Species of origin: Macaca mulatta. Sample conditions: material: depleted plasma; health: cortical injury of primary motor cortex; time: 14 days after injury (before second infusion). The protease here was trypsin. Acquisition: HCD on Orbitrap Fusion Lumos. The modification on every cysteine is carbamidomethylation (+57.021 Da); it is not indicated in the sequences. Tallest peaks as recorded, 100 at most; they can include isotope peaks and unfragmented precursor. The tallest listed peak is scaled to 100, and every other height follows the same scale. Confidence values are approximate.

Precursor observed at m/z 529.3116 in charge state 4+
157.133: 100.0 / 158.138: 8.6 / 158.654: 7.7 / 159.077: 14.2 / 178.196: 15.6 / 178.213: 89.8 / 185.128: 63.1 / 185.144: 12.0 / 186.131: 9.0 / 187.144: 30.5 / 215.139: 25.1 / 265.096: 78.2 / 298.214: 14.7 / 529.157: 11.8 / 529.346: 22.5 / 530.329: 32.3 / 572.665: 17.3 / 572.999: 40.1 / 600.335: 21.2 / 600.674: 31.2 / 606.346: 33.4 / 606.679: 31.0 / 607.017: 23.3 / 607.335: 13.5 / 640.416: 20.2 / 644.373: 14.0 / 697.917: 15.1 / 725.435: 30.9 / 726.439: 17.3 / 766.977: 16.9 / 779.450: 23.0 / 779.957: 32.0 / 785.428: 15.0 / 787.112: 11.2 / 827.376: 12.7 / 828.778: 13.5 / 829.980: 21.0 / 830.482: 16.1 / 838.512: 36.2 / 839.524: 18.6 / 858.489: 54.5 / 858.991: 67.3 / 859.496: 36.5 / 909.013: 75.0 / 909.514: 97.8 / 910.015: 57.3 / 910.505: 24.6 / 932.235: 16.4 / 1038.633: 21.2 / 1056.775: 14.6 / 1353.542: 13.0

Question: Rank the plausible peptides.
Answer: LAITGTYDLKTVLGHLGITK, confident, 99%

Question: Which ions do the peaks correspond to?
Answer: 157.133 a2; 909.514 y17++ isotope; 909.013 y17++; 858.991 y16++ isotope; 185.128 b2; 910.015 y17++ 2nd isotope; 858.489 y16++; 859.496 y16++ 2nd isotope; 838.512 y8; 606.346 y17+++; 779.957 y14++ isotope; 606.679 y17+++ isotope; 725.435 y7; 187.144 IT-CO internal; 215.139 IT internal; 607.017 y17+++ 2nd isotope; 779.450 y14++; 1038.633 y10; 829.980 y15++; 640.416 y12++; 572.665 y16+++; 726.439 y7 isotope; 830.482 y15++ isotope; 697.917 y13++; 298.214 b3; 159.077 TG internal; 186.131 b2 isotope; 158.138 a2 isotope

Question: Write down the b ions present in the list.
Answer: b2 and b3.

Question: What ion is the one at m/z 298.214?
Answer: Assignment for m/z 298.214: b3, i.e. the first 3 residues (LAI), charge 1+.

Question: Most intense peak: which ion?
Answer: The m/z 157.133 peak is a2, meaning the first 2 residues (LA), charge 1+, minus CO.

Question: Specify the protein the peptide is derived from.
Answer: Alpha-1-antitrypsin (SERPINA1, F6U0C8), residues 355 to 374 (shared; other genes: 1).